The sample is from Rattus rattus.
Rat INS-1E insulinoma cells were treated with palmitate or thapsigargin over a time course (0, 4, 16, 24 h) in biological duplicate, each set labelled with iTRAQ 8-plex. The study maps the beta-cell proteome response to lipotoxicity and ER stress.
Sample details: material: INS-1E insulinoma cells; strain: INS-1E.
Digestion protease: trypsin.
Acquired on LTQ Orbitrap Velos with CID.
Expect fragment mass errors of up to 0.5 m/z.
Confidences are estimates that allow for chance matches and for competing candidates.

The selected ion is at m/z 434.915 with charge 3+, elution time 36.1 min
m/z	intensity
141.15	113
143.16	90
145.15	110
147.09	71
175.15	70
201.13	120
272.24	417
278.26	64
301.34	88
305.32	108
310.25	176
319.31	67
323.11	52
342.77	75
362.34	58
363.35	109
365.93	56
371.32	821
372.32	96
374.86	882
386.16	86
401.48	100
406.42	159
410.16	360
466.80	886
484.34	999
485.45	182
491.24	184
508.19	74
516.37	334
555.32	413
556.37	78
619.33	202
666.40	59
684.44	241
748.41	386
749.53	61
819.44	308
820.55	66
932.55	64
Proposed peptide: [iTRAQ8plex]-DAQEALVPR
Posterior probability: 0.99
PTMs: an iTRAQ 8-plex tag on the N-terminus
Calculated monoisotopic mass: 1301.7246 Da
Intensity explained: 85%
Backbone bonds with an ion: 7 of 8
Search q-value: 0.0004
Measured neutral mass: 1301.723 Da
Order taken from the database: D1-A2
Ion assignments:
141.15	113	unassigned
143.16	90	unassigned
145.15	110	unassigned
147.09	71	unassigned
175.15	70	y1
201.13	120	unassigned
272.24	417	y2
278.26	64	y5++
301.34	88	unassigned
305.32	108	unassigned
310.25	176	b3++
319.31	67	unassigned
323.11	52	unassigned
342.77	75	y6++
362.34	58	unassigned
363.35	109	unassigned
365.93	56	b4-H2O++
371.32	821	y3
372.32	96	y3 isotope
374.86	882	b4++
386.16	86	unassigned
401.48	100	b5-H2O++
406.42	159	unassigned
410.16	360	b5++
466.80	886	b6++
484.34	999	y4
485.45	182	y4 isotope
491.24	184	b2
508.19	74	unassigned
516.37	334	b7++
555.32	413	y5
556.37	78	y5 isotope
619.33	202	b3
666.40	59	y6-H2O
684.44	241	y6
748.41	386	b4
749.53	61	b4 isotope
819.44	308	b5
820.55	66	b5 isotope
932.55	64	b6